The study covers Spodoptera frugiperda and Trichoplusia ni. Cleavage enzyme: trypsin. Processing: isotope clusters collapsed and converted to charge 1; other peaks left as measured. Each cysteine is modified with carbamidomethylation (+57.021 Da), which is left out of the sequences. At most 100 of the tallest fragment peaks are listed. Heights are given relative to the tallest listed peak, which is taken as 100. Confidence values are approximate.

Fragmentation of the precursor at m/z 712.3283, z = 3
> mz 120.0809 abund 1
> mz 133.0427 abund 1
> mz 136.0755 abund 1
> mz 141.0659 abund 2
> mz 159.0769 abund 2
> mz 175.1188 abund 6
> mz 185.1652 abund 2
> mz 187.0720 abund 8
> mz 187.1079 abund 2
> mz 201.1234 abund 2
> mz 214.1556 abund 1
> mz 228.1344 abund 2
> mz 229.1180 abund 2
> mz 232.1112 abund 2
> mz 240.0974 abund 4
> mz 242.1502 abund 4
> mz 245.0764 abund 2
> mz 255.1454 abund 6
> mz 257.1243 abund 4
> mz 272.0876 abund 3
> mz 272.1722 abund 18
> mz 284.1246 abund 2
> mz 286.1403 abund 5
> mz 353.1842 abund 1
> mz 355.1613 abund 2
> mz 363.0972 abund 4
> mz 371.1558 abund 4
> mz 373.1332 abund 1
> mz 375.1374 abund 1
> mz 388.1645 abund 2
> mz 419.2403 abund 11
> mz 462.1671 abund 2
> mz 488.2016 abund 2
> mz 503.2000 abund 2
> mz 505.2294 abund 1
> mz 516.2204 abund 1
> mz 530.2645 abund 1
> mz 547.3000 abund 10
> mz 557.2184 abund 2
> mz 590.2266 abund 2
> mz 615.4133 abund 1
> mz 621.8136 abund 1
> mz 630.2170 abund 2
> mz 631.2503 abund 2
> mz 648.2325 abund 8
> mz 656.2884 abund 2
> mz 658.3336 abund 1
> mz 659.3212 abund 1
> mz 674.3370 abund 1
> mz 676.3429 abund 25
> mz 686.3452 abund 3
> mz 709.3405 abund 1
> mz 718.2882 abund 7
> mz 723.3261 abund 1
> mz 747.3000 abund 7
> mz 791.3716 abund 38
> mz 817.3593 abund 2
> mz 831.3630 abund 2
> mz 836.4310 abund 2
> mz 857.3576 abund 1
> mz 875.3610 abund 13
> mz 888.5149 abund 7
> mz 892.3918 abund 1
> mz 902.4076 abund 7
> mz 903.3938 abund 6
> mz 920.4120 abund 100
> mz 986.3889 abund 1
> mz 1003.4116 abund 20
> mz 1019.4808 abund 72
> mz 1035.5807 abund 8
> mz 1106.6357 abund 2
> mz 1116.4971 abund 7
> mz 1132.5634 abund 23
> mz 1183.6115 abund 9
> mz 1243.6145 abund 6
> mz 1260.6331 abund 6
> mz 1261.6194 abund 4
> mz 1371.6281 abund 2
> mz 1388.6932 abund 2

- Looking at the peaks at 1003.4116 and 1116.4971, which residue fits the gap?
  The spacing of 113.0855 matches leucine or isoleucine (L/I), whose residue mass is 113.0841.

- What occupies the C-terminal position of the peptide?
  It is arginine (R).

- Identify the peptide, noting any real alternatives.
  ADVSDCVQQLVEDEQFPR
Est. probability: 99%

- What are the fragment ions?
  {"920.41": "y7+", "1019.48": "y8+", "791.37": "y6+", "676.34": "y5+", "1132.56": "y9+", "1003.41": "b9+", "272.17": "y2+", "875.36": "b8+", "419.24": "y3+", "547.30": "y4+", "648.23": "b6+", "187.07": "b2+", "747.30": "b7+", "902.41": "y7-H2O+", "1116.50": "b10+", "255.15": "y2-NH3+", "175.12": "y1+", "1260.63": "y10+", "903.39": "y7-NH3+", "286.14": "b3+", "257.12": "int QQ", "363.10": "int SDC", "242.15": "int QL", "462.17": "int VSDC", "201.12": "int VE-CO", "355.16": "b4-H2O+", "187.11": "int VS", "488.20": "b5+", "229.12": "int VE", "630.22": "b6-H2O+", "228.13": "int VQ", "245.08": "int ED", "388.16": "int CVQ", "1388.69": "y11+", "159.08": "a2+", "120.08": "imm. F", "658.33": "y5-H2O+", "857.36": "b8-H2O+", "659.32": "y5-NH3+", "375.14": "int DCV", "986.39": "b9-NH3+", "373.13": "int DEQ", "621.81": "y10-H2O++", "133.04": "imm. C(cam)", "214.16": "int QL-CO"}

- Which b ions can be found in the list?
  b2, b3, b5, b6, b7, b8, b9 and b10.

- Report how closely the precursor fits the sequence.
  The computed m/z is 712.3285; the error is therefore -0.3 ppm.

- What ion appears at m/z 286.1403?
  The ion b3+ gives the peak at m/z 286.1403; it corresponds to the first 3 residues (ADV), charge 1+.

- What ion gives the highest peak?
  The ion at m/z 920.4120 is y7+, corresponding to the last 7 residues (EDEQFPR), charge 1+.